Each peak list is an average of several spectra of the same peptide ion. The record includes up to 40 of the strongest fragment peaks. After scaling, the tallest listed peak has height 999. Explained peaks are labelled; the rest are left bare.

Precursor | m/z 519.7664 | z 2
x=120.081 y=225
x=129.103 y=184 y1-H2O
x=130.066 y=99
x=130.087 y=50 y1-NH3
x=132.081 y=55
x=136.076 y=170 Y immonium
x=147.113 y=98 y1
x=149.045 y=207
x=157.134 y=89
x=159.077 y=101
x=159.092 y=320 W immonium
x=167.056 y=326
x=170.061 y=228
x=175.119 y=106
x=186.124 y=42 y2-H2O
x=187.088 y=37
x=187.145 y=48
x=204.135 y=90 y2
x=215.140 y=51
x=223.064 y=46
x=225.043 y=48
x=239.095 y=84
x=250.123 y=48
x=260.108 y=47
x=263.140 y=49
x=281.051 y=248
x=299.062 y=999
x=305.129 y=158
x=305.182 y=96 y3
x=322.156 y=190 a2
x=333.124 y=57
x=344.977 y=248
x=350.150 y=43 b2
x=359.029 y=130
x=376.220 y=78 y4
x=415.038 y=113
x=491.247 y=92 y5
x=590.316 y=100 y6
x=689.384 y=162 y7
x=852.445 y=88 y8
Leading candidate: WYVVDATGK [99%]
PTMs: none; Formula: C49H71N11O14; Calculated mass: 1037.5182 Da; Intensity explained: 32%; From protein: Large ribosomal subunit protein uL13 (rplM, P0AA10); Species: Escherichia coli

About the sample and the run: The sample was prepared from Escherichia coli. Peptide fragmentation: HCD.